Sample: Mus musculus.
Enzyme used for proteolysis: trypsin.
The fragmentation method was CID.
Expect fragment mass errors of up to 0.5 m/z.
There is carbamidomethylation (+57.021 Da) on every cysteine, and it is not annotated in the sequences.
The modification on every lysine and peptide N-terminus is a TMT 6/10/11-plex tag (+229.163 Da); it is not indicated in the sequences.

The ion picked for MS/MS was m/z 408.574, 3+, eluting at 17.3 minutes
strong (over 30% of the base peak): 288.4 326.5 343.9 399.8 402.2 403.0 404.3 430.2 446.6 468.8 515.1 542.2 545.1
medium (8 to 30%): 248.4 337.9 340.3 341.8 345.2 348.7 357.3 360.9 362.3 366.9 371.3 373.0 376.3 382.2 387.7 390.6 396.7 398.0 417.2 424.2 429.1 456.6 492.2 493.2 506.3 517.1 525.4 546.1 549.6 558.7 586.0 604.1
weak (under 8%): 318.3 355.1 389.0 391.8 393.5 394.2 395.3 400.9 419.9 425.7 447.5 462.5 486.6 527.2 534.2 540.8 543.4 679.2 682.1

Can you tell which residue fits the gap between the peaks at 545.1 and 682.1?
The gap equals 137.0 and corresponds to histidine (H), which has a residue mass of 137.1.

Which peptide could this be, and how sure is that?
AQLHQELR, confident, 99%

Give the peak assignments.
340.3 b4^2, 341.8 y5^2, 404.3 b5^2, 417.2 y3, 429.1 b2, 468.8 b6^2, 542.2 b3, 543.4 b3 M+1, 545.1 y4, 546.1 y4 M+1, 679.2 b4, 682.1 y5

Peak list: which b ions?
b2, b3, b4, b5 and b6.

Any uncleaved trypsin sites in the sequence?
Missed sites: 0.